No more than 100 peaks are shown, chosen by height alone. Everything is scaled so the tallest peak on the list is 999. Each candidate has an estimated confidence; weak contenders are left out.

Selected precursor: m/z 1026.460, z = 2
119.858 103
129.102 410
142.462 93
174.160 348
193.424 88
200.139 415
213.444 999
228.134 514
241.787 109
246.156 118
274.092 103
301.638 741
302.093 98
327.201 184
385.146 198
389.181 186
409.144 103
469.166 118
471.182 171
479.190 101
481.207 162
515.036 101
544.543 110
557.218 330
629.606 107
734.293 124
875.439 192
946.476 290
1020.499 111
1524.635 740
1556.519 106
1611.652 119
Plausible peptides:
1. NIVNSPWC(cam)SLFDEEDAR [very likely]
Modified residues: carbamidomethylation on C8 | Chemical formula: C88H130N24O31S | Calculated mass: 2050.9055 Da | Cleavages seen: 5 of 16 | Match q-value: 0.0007 | Taxon: Xenopus laevis | Measured neutral mass: 2050.905 Da
Ion assignments:
246.156  y2
734.293  y6
1524.635  y12
228.134  b2
327.201  b3
200.139  a2

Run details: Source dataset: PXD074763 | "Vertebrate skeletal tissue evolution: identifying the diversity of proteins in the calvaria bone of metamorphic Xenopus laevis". The biological material was derived from Xenopus laevis. The sample: material: calvaria bone (frontoparietal); time: stage NF60 (metamorphic tadpole). The digestion used trypsin. Note that the instrument was Q Exactive HF-X. The peak lists were processed by MaxQuant, which moves fragments of known charge to their 1+ m/z.